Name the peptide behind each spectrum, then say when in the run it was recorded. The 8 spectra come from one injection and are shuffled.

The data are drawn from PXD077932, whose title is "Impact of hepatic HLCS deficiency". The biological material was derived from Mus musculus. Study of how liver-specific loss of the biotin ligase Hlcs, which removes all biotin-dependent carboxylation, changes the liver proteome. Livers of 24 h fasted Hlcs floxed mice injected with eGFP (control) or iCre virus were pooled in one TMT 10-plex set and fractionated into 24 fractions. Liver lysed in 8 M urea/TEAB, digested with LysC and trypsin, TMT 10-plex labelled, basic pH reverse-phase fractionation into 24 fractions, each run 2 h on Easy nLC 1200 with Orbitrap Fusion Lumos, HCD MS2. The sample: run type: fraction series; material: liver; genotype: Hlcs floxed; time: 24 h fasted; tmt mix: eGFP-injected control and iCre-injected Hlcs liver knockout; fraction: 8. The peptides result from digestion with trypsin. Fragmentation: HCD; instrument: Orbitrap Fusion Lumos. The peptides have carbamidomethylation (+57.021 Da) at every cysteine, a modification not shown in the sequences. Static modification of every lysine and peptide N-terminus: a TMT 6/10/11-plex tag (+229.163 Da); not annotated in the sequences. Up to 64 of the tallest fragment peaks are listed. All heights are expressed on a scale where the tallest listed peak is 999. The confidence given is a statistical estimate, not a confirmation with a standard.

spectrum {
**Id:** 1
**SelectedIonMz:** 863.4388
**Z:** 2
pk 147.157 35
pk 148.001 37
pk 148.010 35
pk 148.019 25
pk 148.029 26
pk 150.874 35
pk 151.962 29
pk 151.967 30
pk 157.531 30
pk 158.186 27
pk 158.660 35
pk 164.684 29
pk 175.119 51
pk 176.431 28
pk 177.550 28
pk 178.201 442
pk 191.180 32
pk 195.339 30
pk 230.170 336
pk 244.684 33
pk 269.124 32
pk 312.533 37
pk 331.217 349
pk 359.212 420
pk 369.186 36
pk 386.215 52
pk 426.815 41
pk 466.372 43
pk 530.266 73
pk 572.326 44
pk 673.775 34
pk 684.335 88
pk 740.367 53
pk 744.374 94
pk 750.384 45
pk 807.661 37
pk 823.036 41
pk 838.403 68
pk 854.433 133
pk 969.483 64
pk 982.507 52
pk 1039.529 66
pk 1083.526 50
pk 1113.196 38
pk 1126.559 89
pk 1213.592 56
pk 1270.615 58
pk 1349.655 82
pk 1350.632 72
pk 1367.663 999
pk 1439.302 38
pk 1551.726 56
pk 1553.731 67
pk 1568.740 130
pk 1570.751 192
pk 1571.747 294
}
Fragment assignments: 175.12 -> y1; 230.17 -> cleaved tag; 269.12 -> int(GPGG); 331.22 -> a1; 359.21 -> b1; 369.19 -> y4-NH3; 386.22 -> y4; 530.27 -> y6; 684.34 -> y15 2+; 740.37 -> y8-NH3; 744.37 -> b6; 854.43 -> precursor-H2O 2+; 969.48 -> b8; 982.51 -> y10; 1039.53 -> y11; 1083.53 -> b9; 1126.56 -> y12; 1213.59 -> y13; 1270.62 -> y14; 1349.66 -> y15-H2O; 1350.63 -> y15-NH3; 1367.66 -> y15
Leading candidate: EPGSSGPQNLSGPGGR
Probability correct: 99%
Could also be: none close
Elution time: 30.3 minutes

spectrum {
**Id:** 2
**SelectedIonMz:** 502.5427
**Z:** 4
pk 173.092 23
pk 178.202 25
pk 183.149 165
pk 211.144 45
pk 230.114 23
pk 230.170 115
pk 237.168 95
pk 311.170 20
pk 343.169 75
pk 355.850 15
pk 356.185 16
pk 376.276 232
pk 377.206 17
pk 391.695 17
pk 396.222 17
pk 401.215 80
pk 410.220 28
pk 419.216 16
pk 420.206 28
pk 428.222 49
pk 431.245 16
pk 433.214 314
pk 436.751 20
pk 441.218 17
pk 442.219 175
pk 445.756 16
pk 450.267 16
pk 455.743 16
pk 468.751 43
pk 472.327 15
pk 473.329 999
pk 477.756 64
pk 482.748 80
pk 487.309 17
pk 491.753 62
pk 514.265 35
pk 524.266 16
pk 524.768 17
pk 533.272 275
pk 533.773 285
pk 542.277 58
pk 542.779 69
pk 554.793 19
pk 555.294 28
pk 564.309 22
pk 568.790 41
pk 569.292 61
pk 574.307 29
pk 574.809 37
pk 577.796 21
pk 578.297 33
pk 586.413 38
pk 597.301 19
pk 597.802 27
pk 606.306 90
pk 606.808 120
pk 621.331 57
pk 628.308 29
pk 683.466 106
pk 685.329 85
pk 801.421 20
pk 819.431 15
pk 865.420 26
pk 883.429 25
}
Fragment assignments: 173.09 -> int(TA); 183.15 -> int(LP-CO); 211.14 -> int(LP); 230.11 -> int(TAG); 230.17 -> cleaved tag; 237.17 -> y2 2+; 343.17 -> b5 2+; 376.28 -> y1; 377.21 -> b1; 391.70 -> b6 2+; 433.21 -> b7-H2O 2+; 442.22 -> b7 2+; 450.27 -> b2-CH4SO; 473.33 -> y2; 482.75 -> b8-H2O 2+; 491.75 -> b8 2+; 514.27 -> b2; 533.27 -> b9-H2O 2+; 533.77 -> b9-H2O 2+ isotope; 542.28 -> b9 2+; 542.78 -> b9 2+ isotope; 564.31 -> b4-CH4SO; 568.79 -> b10-H2O 2+; 577.80 -> b10 2+; 586.41 -> y3; 597.30 -> b11-H2O 2+; 597.80 -> b11-H2O 2+ isotope; 606.31 -> b11 2+; 606.81 -> b11 2+ isotope; 621.33 -> b5-CH4SO; 628.31 -> b4; 683.47 -> y4; 685.33 -> b5; 819.43 -> b7-CH4SO; 865.42 -> b7-H2O; 883.43 -> b7
Leading candidate: M[Oxidation]HGGGPTVTAGLPLPK
Probability correct: 99%
Could also be: none close
Elution time: 52.6 minutes

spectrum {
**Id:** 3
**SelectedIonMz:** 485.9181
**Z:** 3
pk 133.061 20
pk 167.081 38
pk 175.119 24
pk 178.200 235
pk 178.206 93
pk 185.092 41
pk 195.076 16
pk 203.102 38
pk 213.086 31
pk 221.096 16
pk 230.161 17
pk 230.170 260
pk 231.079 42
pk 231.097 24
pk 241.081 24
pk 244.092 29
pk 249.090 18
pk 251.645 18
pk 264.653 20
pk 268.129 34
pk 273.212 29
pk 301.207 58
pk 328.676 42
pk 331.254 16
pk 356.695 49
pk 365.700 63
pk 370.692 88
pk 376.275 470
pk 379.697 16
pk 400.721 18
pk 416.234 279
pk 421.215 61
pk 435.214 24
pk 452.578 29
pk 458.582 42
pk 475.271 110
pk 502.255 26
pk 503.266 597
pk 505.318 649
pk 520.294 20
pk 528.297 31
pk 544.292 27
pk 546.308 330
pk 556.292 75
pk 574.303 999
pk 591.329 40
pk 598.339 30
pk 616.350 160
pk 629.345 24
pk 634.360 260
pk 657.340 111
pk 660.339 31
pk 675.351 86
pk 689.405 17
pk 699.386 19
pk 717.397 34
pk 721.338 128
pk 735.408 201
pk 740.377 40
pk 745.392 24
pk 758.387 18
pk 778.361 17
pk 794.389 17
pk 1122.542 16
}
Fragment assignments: 203.10 -> int(TE-CO); 213.09 -> int(TE-H2O); 221.10 -> int(M[Oxidation]T-CO); 230.17 -> cleaved tag; 231.08 -> int(M[Oxidation]T-H2O); 231.10 -> int(TE); 249.09 -> int(M[Oxidation]T); 273.21 -> a1; 301.21 -> b1; 376.28 -> y1; 416.23 -> b2; 475.27 -> a3; 503.27 -> b3; 505.32 -> y2; 546.31 -> a4; 556.29 -> b4-H2O; 574.30 -> b4; 616.35 -> y3-H2O; 634.36 -> y3; 657.34 -> b5-CH4SO; 717.40 -> y4-H2O; 721.34 -> b5; 735.41 -> y4; 758.39 -> b6-CH4SO
Leading candidate: ADSAM[Oxidation]TEEK
Probability correct: 99%
Could also be: none close
Elution time: 22.7 minutes

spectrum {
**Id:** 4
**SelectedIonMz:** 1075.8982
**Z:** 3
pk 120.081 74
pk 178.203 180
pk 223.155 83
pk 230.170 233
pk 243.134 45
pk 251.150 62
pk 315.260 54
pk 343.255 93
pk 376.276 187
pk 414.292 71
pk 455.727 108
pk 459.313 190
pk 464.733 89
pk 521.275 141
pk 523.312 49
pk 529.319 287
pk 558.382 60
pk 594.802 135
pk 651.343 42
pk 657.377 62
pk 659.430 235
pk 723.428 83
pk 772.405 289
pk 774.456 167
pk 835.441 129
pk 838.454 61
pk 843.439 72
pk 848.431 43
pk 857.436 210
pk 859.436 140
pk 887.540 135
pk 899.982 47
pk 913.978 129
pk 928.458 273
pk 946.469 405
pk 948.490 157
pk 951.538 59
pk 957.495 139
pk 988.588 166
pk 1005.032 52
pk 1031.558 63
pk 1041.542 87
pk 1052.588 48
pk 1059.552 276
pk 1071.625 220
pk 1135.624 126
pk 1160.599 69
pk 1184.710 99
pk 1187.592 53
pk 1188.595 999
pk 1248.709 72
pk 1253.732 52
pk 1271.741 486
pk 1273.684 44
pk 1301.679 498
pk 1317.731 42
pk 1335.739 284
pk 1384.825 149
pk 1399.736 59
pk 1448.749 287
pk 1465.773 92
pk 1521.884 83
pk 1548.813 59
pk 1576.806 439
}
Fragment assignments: 120.08 -> imm(F); 223.16 -> int(HI-CO); 230.17 -> cleaved tag; 243.13 -> int(IE); 251.15 -> int(HI); 315.26 -> a1; 343.26 -> b1; 376.28 -> y1; 414.29 -> b2; 459.31 -> y2-CH4SO; 523.31 -> y2; 529.32 -> b3; 558.38 -> y3-CH4SO; 657.38 -> b4; 659.43 -> y4-CH4SO; 723.43 -> y4; 772.41 -> b5; 774.46 -> y5-CH4SO; 838.45 -> y5; 848.43 -> b13-H2O 2+; 857.44 -> b13 2+; 859.44 -> b6; 887.54 -> y6-CH4SO; 913.98 -> b14 2+; 928.46 -> b7-H2O; 946.47 -> b7; 948.49 -> b15-H2O 2+; 951.54 -> y6; 957.50 -> b15 2+; 988.59 -> y7-CH4SO; 1005.03 -> b16-H2O 2+; 1031.56 -> a8; 1041.54 -> b8-H2O; 1052.59 -> y7; 1059.55 -> b8; 1135.62 -> y8-CH4SO; 1160.60 -> a9; 1188.60 -> b9; 1248.71 -> y9-CH4SO; 1273.68 -> a10; 1301.68 -> b10; 1335.74 -> y10-CH4SO; 1399.74 -> y10; 1448.75 -> b11; 1548.81 -> a12; 1576.81 -> b12
Leading candidate: LADQDSSIEIFQHISLM[Oxidation]TLDTVM[Oxidation]K
Probability correct: 99%
Could also be: none close
Elution time: 74.7 minutes

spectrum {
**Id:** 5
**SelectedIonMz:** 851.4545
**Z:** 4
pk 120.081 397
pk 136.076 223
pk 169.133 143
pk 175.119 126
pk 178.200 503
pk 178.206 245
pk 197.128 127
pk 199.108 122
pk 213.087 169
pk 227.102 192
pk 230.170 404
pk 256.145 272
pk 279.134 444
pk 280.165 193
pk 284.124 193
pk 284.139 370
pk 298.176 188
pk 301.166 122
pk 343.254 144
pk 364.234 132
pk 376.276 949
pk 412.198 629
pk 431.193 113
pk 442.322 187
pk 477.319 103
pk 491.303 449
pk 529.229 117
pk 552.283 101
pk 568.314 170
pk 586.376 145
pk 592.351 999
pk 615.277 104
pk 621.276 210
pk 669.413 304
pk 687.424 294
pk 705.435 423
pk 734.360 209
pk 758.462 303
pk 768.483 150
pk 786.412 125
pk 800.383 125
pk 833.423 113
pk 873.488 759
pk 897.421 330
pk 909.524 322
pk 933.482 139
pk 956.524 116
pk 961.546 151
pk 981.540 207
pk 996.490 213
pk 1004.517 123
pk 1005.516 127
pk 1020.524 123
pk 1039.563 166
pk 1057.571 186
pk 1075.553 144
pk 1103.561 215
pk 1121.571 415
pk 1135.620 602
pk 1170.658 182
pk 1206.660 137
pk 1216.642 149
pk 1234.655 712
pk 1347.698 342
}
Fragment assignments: 120.08 -> imm(F); 169.13 -> int(PV-CO); 197.13 -> int(PV); 199.11 -> int(PE-CO); 213.09 -> int(PD); 227.10 -> int(PE); 230.17 -> cleaved tag; 256.15 -> int(PW-CO); 280.17 -> int(PVT-H2O); 284.12 -> int(PEG); 284.14 -> int(PW); 298.18 -> int(PVT); 343.25 -> b1; 376.28 -> y1; 412.20 -> int(PWQ); 431.19 -> int(PEGF); 442.32 -> b2; 491.30 -> y2; 568.31 -> y8 2+; 586.38 -> b4; 592.35 -> y3; 669.41 -> b5-H2O; 687.42 -> b5; 705.44 -> y4; 758.46 -> b6; 873.49 -> b7; 909.52 -> y6; 956.52 -> b8-CH4SO; 1020.52 -> b8; 1057.57 -> b9-CH4SO; 1103.56 -> b9-H2O; 1121.57 -> b9; 1135.62 -> y8; 1170.66 -> b10-CH4SO; 1206.66 -> a10; 1216.64 -> b10-H2O; 1234.66 -> b10; 1347.70 -> y10
Leading candidate: LVGSTADM[Oxidation]TLPWQPVTLPDPEGFLTDK
Probability correct: 99%
Could also be: none close
Elution time: 78.2 minutes

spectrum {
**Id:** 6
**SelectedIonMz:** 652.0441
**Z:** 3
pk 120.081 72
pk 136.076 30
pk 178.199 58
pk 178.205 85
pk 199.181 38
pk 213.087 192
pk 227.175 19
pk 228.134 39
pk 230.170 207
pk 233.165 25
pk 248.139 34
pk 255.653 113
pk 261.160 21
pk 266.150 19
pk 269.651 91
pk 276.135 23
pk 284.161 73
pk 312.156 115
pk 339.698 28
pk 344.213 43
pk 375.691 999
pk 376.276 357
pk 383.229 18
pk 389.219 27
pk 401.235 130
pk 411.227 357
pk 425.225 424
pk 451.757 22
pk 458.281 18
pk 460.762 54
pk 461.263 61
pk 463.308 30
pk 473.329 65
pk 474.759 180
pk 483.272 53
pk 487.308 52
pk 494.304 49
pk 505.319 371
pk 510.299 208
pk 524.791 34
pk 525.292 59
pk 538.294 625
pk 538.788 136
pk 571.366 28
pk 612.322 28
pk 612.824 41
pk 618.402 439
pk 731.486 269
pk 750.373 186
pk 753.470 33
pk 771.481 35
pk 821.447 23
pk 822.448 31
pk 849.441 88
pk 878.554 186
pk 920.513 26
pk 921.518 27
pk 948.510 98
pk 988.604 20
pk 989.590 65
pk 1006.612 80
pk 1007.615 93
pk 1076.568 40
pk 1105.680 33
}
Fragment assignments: 120.08 -> imm(F); 199.18 -> int(LL-CO); 213.09 -> int(PD); 227.18 -> int(LL); 228.13 -> int(VQ); 230.17 -> cleaved tag; 233.17 -> int(FL-CO); 248.14 -> int(QF-CO); 261.16 -> int(FL); 269.65 -> b3 2+; 276.14 -> int(QF); 312.16 -> int(PDV); 344.21 -> b1; 375.69 -> b5 2+; 376.28 -> y1; 389.22 -> int(QFL); 401.24 -> b2; 411.23 -> int(PDVV); 425.23 -> b6 2+; 474.76 -> b7 2+; 487.31 -> y2-H2O; 505.32 -> y2; 510.30 -> a3; 538.29 -> b3; 538.79 -> b8 2+; 612.32 -> b9 2+; 612.82 -> b9 2+ isotope; 618.40 -> y3; 731.49 -> y4; 750.37 -> b5; 821.45 -> a6; 849.44 -> b6; 878.55 -> y5; 920.51 -> a7; 921.52 -> a7 isotope; 948.51 -> b7; 988.60 -> y6-H2O; 989.59 -> y6-NH3; 1006.61 -> y6; 1007.62 -> y6 isotope; 1076.57 -> b8; 1105.68 -> y7
Leading candidate: NGHPDVVQFLLEK
Probability correct: 99%
Could also be: none close
Elution time: 66.7 minutes

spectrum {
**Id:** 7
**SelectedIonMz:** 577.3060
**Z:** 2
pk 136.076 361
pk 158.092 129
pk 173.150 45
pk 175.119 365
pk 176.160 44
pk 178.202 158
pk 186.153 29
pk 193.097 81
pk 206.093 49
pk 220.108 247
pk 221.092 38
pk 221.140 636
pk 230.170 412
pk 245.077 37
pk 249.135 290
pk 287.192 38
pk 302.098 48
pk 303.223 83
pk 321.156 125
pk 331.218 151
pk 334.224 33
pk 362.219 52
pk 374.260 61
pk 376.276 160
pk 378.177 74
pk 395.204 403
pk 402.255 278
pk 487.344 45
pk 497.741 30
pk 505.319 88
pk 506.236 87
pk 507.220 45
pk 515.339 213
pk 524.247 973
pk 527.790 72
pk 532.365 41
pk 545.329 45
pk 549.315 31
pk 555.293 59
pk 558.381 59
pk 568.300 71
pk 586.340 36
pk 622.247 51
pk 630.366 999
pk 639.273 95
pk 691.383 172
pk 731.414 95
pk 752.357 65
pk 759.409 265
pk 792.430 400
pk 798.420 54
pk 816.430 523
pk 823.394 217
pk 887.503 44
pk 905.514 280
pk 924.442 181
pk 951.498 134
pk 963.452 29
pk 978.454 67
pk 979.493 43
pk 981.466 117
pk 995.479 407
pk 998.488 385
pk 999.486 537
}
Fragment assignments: 136.08 -> imm(Y); 158.09 -> y1-NH3; 175.12 -> y1; 193.10 -> int(GY-CO); 221.09 -> int(GY); 230.17 -> cleaved tag; 245.08 -> int(DE); 302.10 -> int(DEG); 303.22 -> a1; 321.16 -> y2-NH3; 331.22 -> b1; 374.26 -> a2; 378.18 -> y3-NH3; 395.20 -> y3; 402.26 -> b2; 487.34 -> a3; 506.24 -> y4-H2O; 507.22 -> y4-NH3; 515.34 -> b3; 524.25 -> y4; 568.30 -> precursor-H2O 2+; 622.25 -> y5-NH3; 630.37 -> b4; 639.27 -> y5; 731.41 -> a5; 752.36 -> y6; 759.41 -> b5; 798.42 -> b6-H2O; 816.43 -> b6; 823.39 -> y7; 951.50 -> a7; 979.49 -> b7
Leading candidate: TAIDEGYR
Probability correct: 99%
Could also be: none close
Elution time: 32.4 minutes

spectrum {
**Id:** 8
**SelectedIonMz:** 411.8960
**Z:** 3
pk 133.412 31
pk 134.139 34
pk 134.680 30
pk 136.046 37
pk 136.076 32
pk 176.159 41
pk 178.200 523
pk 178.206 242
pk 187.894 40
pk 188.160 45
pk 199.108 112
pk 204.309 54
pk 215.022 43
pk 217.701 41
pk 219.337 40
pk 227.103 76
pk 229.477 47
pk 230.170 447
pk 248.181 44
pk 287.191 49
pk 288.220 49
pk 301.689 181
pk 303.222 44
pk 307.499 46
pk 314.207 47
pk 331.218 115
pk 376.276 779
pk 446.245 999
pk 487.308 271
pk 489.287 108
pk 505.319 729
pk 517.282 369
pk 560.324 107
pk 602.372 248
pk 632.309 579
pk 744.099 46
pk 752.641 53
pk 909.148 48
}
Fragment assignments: 199.11 -> int(PE-CO); 227.10 -> int(PE); 230.17 -> cleaved tag; 301.69 -> y3 2+; 303.22 -> a1; 331.22 -> b1; 376.28 -> y1; 446.25 -> b2; 487.31 -> y2-H2O; 489.29 -> a3; 505.32 -> y2; 517.28 -> b3; 602.37 -> y3; 632.31 -> b4
Leading candidate: TDADPEK
Probability correct: 98%
Could also be: none close
Elution time: 24.7 minutes